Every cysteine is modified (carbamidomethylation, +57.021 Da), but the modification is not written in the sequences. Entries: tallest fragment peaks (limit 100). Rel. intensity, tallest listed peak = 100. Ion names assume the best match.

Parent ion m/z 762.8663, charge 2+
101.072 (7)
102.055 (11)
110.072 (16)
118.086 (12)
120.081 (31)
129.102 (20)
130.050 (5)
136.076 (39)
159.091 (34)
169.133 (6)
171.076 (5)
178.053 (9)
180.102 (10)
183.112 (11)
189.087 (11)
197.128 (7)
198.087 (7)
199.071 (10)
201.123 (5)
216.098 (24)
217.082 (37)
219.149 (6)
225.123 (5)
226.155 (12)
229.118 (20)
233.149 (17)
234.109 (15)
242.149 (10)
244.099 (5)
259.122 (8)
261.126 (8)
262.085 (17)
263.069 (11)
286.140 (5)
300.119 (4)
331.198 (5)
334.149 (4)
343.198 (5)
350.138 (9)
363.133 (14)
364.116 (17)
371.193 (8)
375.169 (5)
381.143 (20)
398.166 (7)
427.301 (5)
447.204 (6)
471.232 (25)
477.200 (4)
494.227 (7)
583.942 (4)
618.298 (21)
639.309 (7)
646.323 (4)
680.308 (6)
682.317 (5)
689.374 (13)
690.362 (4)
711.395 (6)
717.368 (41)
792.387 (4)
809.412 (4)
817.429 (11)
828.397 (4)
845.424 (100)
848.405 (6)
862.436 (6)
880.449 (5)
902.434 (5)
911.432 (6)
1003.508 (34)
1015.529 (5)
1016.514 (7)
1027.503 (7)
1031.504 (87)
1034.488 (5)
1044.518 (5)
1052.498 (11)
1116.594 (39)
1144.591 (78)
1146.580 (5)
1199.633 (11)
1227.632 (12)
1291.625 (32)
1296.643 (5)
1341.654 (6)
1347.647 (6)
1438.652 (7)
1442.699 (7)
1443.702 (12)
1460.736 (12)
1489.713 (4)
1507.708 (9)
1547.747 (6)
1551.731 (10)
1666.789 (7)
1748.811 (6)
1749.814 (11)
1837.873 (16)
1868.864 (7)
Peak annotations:
- 234.11: y2 +NT
- 381.14: y3 +M[Oxidation]
- 494.23: y4 +L
- 680.31: y5 +W
- 471.23: b4
- 618.30: b5 +F
- 717.37: b6 +V
- 845.42: b7 +Q
- 1031.50: b8 +W
- 1144.59: b9 +L
- 1291.63: b10 +M[Oxidation]
- 102.06: y1-H2O
- 216.10: y2-H2O
- 217.08: y2-NH3
- 363.13: y3-H2O
- 364.12: y3-NH3
- 477.20: y4-NH3
- 828.40: b7-NH3
- 1227.63: b10-CH4SO
- 689.37: a6
- 817.43: a7
- 1003.51: a8
- 1116.59: a9
- 261.13: int. LM[Oxidation]
- 262.09: int. M[Oxidation]N
- 375.17: int. LM[Oxidation]N
- 447.20: int. WLM[Oxidation]
- 101.07: Imm-Q
- 120.08: Imm-F
- 159.09: Imm-W
Top candidate: RAQDFVQWLM[Oxidation]NT, firm, 99%
Modifications: oxidation on M10
Precursor mass error: -0.7 ppm
Explained intensity: 57%
Bonds covered: 7 of 11
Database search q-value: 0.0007
Residues the ladder does not order: R1-D4, N11-T12

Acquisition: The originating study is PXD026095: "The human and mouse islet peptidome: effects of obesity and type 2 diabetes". The study's record names Homo sapiens and Mus musculus. Note that the peptides were measured with no protease digestion. What were the spectra measured on? Q Exactive.